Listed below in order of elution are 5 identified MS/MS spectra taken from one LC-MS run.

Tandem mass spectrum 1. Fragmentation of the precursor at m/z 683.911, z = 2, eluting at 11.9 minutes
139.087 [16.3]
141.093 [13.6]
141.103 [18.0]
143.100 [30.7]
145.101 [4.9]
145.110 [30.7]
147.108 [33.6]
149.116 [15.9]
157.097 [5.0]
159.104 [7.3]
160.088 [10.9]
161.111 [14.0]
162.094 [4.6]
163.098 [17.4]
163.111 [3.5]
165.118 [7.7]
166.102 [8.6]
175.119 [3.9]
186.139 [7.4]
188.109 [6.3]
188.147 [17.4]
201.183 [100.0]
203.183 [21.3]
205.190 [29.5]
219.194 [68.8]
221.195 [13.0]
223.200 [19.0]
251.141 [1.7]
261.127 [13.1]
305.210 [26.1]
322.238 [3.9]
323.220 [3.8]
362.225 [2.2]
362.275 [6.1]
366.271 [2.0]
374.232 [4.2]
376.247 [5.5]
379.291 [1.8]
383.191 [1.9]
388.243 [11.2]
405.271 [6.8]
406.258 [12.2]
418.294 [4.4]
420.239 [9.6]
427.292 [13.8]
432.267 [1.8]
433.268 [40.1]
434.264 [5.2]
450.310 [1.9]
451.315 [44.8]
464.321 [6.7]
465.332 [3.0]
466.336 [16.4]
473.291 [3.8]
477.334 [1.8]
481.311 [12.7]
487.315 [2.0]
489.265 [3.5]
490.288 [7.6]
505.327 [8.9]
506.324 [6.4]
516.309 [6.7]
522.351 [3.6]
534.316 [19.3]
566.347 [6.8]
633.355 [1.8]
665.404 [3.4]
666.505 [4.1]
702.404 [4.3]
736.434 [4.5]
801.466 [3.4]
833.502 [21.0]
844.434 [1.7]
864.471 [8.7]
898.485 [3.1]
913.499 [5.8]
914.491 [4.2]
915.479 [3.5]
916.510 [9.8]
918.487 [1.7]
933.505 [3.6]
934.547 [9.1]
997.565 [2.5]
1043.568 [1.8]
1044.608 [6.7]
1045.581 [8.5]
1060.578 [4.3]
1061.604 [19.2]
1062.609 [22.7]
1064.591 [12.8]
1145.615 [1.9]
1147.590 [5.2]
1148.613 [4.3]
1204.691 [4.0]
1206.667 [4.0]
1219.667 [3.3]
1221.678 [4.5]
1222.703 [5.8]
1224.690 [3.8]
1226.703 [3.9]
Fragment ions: 451.315 [y1]; 566.347 [y2]; 665.404 [y3]; 833.502 [y5]; 934.547 [y6]; 433.268 [b1]; 534.316 [b2]; 702.404 [b4]; 801.466 [b5]; 916.510 [b6]; 516.309 [b2-H2O]; 898.485 [b6-H2O]; 405.271 [a1]; 506.324 [a2]; 305.210 [tag ion]
Putative IDs:
1. (itraq8)-QTPAVDK(itraq8): 0.95
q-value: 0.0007
Protein match: NADH dehydrogenase [ubiquinone] 1 beta subcomplex subunit 10 (A0A3Q1FQX8)

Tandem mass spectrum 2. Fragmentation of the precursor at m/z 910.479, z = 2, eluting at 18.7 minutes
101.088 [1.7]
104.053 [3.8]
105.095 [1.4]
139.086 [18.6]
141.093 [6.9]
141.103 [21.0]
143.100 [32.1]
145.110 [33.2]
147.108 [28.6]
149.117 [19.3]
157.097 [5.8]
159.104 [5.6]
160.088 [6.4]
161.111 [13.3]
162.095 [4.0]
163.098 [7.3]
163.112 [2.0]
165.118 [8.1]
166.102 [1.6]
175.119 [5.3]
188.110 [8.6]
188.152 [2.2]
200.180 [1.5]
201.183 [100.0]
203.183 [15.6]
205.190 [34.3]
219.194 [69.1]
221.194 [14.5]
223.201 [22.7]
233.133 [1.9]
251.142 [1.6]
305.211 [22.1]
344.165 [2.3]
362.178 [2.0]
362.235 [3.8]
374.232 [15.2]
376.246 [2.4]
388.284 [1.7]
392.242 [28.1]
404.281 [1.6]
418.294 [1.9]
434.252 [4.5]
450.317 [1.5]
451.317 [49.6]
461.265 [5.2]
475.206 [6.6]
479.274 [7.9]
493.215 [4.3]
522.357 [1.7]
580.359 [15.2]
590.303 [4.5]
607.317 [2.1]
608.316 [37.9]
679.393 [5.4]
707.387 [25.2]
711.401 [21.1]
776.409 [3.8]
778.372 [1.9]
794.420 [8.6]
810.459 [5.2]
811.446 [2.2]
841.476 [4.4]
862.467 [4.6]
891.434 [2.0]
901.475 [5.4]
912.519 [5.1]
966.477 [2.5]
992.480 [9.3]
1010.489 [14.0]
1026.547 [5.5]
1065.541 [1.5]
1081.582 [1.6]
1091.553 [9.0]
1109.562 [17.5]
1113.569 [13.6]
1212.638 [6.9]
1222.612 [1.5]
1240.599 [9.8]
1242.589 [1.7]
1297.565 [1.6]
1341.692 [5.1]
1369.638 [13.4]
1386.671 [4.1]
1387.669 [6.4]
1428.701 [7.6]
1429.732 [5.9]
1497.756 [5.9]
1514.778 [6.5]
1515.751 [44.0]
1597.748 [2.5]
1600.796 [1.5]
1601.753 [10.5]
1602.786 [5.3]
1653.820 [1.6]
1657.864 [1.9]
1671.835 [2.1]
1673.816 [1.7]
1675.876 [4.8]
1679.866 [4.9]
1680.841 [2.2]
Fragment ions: 451.317 [y1]; 580.359 [y2]; 711.401 [y3]; 810.459 [y4]; 1026.547 [y6]; 1113.569 [y7]; 1212.638 [y8]; 1341.692 [y9]; 1428.701 [y10]; 392.242 [b1]; 479.274 [b2]; 608.316 [b3]; 707.387 [b4]; 794.420 [b5]; 1010.489 [b7]; 1109.562 [b8]; 1240.599 [b9]; 1369.638 [b10]; 461.265 [b2-H2O]; 590.303 [b3-H2O]; 776.409 [b5-H2O]; 891.434 [b6-H2O]; 992.480 [b7-H2O]; 1091.553 [b8-H2O]; 679.393 [a4]; 901.475 [precursor-H2O++]; 104.053 [imm M]; 305.211 [tag ion]
Putative IDs:
1. (itraq8)-SSEVSDTVMEK(itraq8): 0.99
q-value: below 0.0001

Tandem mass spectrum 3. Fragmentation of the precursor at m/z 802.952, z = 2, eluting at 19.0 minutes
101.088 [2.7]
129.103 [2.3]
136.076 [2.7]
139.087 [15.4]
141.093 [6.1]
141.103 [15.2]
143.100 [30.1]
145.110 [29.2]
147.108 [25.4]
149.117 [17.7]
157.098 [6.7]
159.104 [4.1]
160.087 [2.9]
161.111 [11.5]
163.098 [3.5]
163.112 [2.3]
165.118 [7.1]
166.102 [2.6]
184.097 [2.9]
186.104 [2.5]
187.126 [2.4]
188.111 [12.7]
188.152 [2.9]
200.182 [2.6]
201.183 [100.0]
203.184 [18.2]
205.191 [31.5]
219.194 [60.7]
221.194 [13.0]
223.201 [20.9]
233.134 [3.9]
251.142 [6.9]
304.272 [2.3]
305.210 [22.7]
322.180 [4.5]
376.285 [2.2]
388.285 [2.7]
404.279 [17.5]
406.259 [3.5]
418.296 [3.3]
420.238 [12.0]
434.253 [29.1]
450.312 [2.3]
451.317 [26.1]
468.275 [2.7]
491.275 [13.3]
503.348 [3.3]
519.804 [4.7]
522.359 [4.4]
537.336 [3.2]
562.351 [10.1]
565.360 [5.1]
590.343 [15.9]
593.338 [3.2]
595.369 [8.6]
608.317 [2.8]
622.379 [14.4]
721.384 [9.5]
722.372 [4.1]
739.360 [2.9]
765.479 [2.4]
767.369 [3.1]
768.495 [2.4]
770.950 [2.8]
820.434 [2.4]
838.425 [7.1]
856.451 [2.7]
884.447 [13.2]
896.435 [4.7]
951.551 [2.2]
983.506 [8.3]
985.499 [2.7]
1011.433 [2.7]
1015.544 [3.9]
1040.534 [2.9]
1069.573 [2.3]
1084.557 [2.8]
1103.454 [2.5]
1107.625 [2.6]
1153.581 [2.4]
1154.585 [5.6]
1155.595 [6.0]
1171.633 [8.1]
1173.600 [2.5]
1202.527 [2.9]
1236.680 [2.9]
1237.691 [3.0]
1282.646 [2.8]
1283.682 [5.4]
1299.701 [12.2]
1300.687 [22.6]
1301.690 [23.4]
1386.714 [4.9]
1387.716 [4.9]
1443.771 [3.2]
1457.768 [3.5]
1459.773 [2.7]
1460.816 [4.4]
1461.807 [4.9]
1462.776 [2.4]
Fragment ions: 451.317 [y1]; 565.360 [y2]; 622.379 [y3]; 1015.544 [y6]; 1171.633 [y8]; 434.253 [b1]; 491.275 [b2]; 590.343 [b3]; 721.384 [b4]; 884.447 [b5]; 983.506 [b6]; 1040.534 [b7]; 1154.585 [b8]; 406.259 [a1]; 562.351 [a3]; 856.451 [a5]; 136.076 [imm Y]; 305.210 [tag ion]; 1155.595 [b8 13C]
Putative IDs:
1. (itraq8)-EGVMYVGNK(itraq8): 0.95
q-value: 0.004

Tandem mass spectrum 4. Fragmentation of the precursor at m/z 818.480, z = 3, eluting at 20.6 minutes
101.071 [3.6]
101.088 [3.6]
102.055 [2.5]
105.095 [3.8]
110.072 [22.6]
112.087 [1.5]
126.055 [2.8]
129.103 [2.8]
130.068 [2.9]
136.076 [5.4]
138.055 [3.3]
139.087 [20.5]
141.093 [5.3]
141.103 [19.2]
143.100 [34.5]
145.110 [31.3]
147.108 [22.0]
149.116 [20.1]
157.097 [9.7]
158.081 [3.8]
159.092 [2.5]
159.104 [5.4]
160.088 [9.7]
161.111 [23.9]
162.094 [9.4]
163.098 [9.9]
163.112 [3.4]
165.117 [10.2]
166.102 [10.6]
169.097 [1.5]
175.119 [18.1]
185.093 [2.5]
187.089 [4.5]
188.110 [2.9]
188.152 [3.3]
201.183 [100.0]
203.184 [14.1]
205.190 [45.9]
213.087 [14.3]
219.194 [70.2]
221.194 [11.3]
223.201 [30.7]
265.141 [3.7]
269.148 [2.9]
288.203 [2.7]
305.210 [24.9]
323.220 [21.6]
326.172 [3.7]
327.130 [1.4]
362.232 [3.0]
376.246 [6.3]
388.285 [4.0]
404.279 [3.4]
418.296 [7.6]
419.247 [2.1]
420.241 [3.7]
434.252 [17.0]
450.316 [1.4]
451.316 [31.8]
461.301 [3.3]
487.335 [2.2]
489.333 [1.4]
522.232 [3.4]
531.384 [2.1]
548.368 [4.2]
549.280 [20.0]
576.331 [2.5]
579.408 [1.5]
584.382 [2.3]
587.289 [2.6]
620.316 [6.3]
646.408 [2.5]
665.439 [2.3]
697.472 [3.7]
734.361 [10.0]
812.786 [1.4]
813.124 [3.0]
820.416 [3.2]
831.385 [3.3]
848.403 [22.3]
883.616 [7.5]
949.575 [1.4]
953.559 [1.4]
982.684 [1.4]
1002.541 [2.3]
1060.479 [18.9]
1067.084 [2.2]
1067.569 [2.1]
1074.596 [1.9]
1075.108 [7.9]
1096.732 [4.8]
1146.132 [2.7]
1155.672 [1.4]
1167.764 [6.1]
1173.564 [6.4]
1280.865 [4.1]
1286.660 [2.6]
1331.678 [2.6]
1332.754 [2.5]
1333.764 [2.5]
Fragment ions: 451.316 [y1]; 883.616 [y2]; 982.684 [y3]; 1096.732 [y4]; 1167.764 [y5]; 584.382 [y5++]; 697.472 [y7++]; 434.252 [b1]; 549.280 [b2]; 620.316 [b3]; 734.361 [b4]; 848.403 [b5]; 1060.479 [b7]; 1173.564 [b8]; 1286.660 [b9]; 831.385 [b5-NH3]; 102.055 [imm E]; 305.210 [tag ion]
Putative IDs:
1. (itraq8)-EDANNPDILANVK(itraq8)K(itraq8): 0.90
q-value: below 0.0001
Protein match: Heteroous nuclear ribonucleoprotein A0 (A0A3Q1ECW1)

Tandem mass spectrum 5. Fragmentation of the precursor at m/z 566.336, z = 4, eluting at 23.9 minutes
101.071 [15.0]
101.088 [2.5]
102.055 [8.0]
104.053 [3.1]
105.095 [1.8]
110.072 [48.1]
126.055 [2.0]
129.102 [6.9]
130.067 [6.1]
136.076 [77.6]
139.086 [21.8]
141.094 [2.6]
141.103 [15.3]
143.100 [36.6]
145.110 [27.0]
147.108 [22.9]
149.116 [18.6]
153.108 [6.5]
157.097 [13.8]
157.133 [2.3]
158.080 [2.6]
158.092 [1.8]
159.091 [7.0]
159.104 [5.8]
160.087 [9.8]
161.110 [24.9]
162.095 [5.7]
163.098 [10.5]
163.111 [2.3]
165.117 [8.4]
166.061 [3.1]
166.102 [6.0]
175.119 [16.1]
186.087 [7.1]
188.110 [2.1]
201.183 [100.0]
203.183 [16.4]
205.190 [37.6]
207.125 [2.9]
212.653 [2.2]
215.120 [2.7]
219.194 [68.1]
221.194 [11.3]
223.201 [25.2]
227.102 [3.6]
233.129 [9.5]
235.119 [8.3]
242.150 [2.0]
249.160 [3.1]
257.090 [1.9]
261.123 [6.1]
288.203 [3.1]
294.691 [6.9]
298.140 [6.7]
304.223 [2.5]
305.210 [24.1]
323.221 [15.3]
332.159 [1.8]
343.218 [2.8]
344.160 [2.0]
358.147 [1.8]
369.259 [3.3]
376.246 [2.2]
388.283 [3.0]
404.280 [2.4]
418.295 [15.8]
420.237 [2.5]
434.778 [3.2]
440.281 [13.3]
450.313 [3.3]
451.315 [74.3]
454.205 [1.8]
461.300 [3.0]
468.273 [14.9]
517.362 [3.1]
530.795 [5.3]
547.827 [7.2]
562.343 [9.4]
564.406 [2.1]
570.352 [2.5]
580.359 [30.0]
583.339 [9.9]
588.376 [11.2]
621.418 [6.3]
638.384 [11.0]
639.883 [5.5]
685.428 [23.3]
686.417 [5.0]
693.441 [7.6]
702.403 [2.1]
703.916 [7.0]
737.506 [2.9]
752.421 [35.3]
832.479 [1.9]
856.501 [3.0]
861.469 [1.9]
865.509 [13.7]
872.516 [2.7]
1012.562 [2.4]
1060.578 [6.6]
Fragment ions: 451.315 [y1]; 580.359 [y2]; 693.441 [y3]; 856.501 [y4]; 737.506 [b1]; 369.259 [b1++]; 434.778 [b2++]; 547.827 [b4++]; 583.339 [b5++]; 639.883 [b6++]; 703.916 [b7++]; 562.343 [y2-H2O]; 420.237 [y4-NH3++]; 298.140 [internal-PEA]; 101.071 [imm Q]; 102.055 [imm E]; 104.053 [imm M]; 136.076 [imm Y]; 305.210 [tag ion]
Putative IDs:
1. (itraq8)-K(itraq8)MPEAIQYIEK(itraq8): 0.99
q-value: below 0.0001
Protein match: Gamma-soluble NSF attachment protein (A0A3Q1GNK1)

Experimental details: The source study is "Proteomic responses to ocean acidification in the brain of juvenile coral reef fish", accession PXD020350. This one is from Acanthochromis polyacanthus. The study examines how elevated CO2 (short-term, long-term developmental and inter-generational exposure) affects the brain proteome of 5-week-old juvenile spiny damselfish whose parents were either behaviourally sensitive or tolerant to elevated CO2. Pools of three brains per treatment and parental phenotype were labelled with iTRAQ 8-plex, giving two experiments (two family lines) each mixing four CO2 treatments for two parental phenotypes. Recorded for this sample: material: whole brain; time: juvenile, 5 weeks old; extract: protein, tryptic peptides, SCX fractionated; mixed channels: control and elevated CO2 (short-term, long-term, inter-generational) for sensitive and tolerant parental phenotypes. Cleaved with trypsin. The measurements were made on Q Exactive HF.